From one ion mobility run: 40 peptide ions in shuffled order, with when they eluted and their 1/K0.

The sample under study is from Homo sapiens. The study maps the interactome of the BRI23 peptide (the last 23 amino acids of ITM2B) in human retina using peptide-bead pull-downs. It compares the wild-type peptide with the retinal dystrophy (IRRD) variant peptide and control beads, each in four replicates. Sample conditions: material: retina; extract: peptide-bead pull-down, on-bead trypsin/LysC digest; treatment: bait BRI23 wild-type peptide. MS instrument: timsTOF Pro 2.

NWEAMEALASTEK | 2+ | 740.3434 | 32.8 min | 1.056
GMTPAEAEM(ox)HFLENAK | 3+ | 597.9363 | 33.9 min | 0.892
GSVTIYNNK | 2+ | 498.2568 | 10.6 min | 0.832
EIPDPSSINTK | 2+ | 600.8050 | 16.7 min | 0.901
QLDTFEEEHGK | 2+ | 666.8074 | 11.6 min | 0.958
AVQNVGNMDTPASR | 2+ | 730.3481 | 12.4 min | 0.996
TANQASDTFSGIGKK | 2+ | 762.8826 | 13.0 min | 1.058
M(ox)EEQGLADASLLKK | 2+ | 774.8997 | 22.7 min | 1.093
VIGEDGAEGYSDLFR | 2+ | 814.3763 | 32.6 min | 1.047
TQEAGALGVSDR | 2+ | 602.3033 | 11.7 min | 0.915
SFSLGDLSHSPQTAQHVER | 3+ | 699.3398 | 23.7 min | 0.960
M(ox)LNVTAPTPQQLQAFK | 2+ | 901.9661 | 33.0 min | 1.153
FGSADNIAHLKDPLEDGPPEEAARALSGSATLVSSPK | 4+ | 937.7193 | 37.4 min | 1.155
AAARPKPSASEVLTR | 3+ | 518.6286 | 10.2 min | 0.792
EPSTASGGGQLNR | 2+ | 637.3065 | 7.3 min | 0.914
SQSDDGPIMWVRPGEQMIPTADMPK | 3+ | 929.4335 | 37.1 min | 1.007
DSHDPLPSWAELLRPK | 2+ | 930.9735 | 39.1 min | 1.155
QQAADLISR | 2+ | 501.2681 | 13.7 min | 0.845
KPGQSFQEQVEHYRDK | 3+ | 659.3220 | 14.8 min | 0.932
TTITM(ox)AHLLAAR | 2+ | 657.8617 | 18.7 min | 1.014
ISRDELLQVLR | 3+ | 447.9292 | 33.1 min | 0.785
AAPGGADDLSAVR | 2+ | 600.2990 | 15.1 min | 0.902
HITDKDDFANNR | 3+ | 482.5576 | 7.9 min | 0.784
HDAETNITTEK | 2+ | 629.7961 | 6.5 min | 0.916
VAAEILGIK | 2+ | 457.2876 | 26.5 min | 0.791
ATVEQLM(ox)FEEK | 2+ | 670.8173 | 31.9 min | 0.968
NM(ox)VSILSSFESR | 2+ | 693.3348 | 40.4 min | 0.981
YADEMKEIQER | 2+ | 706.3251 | 14.1 min | 1.029
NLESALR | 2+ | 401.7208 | 15.1 min | 0.759
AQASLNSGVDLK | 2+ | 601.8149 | 16.1 min | 0.919
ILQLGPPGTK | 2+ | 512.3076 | 22.5 min | 0.846
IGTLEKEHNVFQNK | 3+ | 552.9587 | 13.8 min | 0.803
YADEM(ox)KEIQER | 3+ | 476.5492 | 14.2 min | 0.777
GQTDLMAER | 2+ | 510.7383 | 12.4 min | 0.847
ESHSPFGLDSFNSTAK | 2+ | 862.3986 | 26.7 min | 1.096
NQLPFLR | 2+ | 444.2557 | 29.7 min | 0.793
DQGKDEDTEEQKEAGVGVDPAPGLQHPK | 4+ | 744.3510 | 14.7 min | 0.989
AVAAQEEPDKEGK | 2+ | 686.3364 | 5.5 min | 1.015
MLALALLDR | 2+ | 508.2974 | 38.7 min | 0.858
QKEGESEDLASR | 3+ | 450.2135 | 6.4 min | 0.754